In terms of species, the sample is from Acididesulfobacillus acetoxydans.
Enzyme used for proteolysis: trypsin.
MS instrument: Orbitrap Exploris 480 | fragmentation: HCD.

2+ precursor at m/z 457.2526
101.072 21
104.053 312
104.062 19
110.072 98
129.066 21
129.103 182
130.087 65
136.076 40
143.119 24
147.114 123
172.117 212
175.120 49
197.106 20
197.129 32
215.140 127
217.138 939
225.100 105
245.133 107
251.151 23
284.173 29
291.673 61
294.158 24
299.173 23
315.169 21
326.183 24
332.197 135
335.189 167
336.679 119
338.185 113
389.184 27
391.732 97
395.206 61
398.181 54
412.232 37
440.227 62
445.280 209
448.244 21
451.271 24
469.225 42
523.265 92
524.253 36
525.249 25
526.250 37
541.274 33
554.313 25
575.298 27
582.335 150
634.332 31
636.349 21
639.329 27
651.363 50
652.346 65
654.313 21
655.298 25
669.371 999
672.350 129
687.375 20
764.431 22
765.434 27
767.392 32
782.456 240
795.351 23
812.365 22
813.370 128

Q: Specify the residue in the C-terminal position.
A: K (lysine).

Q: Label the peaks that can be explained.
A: 147.11 y1 +K | 332.20 y3 +GQ | 445.28 y4 +L | 582.34 y5 +H | 291.67 y5++ | 669.37 y6 +S | 335.19 y6++ | 782.46 y7 +I | 391.73 y7++ | 245.13 b2 +MI | 469.23 b4 +SH | 639.33 b6 +LG | 767.39 b7 +Q | 129.10 y1-H2O | 130.09 y1-NH3 | 315.17 y3-NH3 | 651.36 y6-H2O | 652.35 y6-NH3 | 326.18 y6-H2O++ | 765.43 y7-NH3 | 217.14 a2 | 448.24 prec-H2O++ | 197.11 int(SH-CO) | 225.10 int(SH) | 251.15 int(HL) | 299.17 int(LGQ) | 338.19 int(ISH) | 395.21 int(SHLG) | 451.27 int(ISHL) | 101.07 imm Q | 104.05 imm M | 110.07 imm H

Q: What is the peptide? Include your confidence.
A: MISHLGQK
Estimated confidence: near certain, 99%

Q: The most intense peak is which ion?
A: The identity of the m/z 669.371 peak is y6: the last 6 residues (SHLGQK), charge 1+.